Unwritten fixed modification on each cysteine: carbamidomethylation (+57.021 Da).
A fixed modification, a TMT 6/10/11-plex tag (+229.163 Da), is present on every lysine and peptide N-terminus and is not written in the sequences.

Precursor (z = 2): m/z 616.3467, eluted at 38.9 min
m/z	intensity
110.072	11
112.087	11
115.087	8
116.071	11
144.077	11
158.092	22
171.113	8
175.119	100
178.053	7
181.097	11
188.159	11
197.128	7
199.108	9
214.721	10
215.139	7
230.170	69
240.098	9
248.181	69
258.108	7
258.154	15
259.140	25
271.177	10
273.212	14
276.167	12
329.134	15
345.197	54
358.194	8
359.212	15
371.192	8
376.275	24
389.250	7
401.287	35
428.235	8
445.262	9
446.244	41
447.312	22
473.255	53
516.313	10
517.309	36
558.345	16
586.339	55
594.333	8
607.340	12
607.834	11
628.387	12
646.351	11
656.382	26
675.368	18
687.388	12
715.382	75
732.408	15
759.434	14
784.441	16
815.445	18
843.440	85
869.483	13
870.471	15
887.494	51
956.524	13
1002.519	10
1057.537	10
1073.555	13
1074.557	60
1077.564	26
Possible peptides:
- DQLEQITR - almost certain, 99%
Molecular formula: C49[13C]4H91N14[15N]O18
Monoisotopic mass: 1230.6771 Da
Mass error: +1.4 ppm
Backbone bonds with an ion: 7 of 7
Neutral mass: 1230.679 Da
Peak assignments: 175.119 [y1] | 276.167 [y2] | 389.250 [y3] | 517.309 [y4] | 646.351 [y5] | 759.434 [y6] | 887.494 [y7] | 345.197 [b1] | 473.255 [b2] | 586.339 [b3] | 715.382 [b4] | 843.440 [b5] | 956.524 [b6] | 158.092 [y1-NH3] | 258.154 [y2-H2O] | 259.140 [y2-NH3] | 869.483 [y7-H2O] | 870.471 [y7-NH3] | 445.262 [a2] | 558.345 [a3] | 687.388 [a4] | 815.445 [a5] | 607.340 [precursor-H2O(2+)] | 607.834 [precursor-NH3(2+)] | 197.128 [int IT-H2O] | 215.139 [int IT] | 240.098 [int EQ-H2O] | 258.108 [int EQ] | 371.192 [int QLE] | 112.087 [imm(R-NH3)] | 230.170 [tag ion]

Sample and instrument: Proteolysis: trypsin.